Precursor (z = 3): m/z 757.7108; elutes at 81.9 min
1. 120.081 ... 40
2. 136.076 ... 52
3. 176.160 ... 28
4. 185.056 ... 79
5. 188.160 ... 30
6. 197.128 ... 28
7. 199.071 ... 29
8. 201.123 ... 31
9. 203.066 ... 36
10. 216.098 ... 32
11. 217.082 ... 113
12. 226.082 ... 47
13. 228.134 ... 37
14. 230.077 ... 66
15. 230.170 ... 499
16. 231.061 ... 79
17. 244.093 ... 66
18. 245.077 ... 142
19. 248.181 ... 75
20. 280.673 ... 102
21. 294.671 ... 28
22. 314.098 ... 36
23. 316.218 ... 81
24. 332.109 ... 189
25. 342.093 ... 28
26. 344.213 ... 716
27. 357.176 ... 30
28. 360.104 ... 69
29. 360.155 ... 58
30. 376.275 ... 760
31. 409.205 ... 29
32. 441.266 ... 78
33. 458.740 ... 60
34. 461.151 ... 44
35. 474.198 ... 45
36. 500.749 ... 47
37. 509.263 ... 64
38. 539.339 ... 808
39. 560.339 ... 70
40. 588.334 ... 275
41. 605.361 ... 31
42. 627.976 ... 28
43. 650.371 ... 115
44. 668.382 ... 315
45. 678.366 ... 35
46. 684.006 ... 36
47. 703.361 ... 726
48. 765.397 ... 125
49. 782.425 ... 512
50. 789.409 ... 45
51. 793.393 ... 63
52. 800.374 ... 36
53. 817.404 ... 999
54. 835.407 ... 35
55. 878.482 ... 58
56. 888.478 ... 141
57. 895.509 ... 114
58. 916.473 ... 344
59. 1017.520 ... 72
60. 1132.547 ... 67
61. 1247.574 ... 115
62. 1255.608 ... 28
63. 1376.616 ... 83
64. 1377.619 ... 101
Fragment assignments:
mz,ion
376.28,y1 +K[+229.1629]
539.34,y2 +Y
668.38,y3 +E
782.43,y4 +N
895.51,y5 +L
344.21,b1 +[+229.1629]-N
441.27,b2 +P
588.33,b3 +F
703.36,b4 +D
817.40,b5 +N
916.47,b6 +V
1017.52,b7 +T
1132.55,b8 +D
1247.57,b9 +D
1376.62,b10 +E
650.37,y3-H2O
765.40,y4-NH3
878.48,y5-NH3
800.37,b5-NH3
316.22,a1
560.34,a3
789.41,a5
888.48,a6
199.07,int. TD-H2O
201.12,int. VT
203.07,int. DD-CO
216.10,int. NE-CO
217.08,int. TD
226.08,int. NE-H2O
228.13,int. LN
230.08,int. DN
231.06,int. DD
244.09,int. NE
245.08,int. DE
314.10,int. TDD-H2O
332.11,int. TDD
342.09,int. DDE-H2O
357.18,int. ELN
360.10,int. DDE
360.16,int. PFD
461.15,int. TDDE
474.20,int. PFDN
120.08,F immonium
136.08,Y immonium
230.17,cleaved tag
1377.62,b10 iso1
Rank 1: [+229.1629]-NPFDNVTDDELNEYK[+229.1629]
Confidence: 99%
Modifications: a TMT 6/10/11-plex tag on the N-terminus and a TMT 6/10/11-plex tag on K15 | Calculated mass: 2270.1109 Da

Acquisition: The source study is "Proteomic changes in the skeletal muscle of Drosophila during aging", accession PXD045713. Biological source: Drosophila melanogaster. For digestion, trypsin was used. Run on Orbitrap Fusion, fragmented with HCD.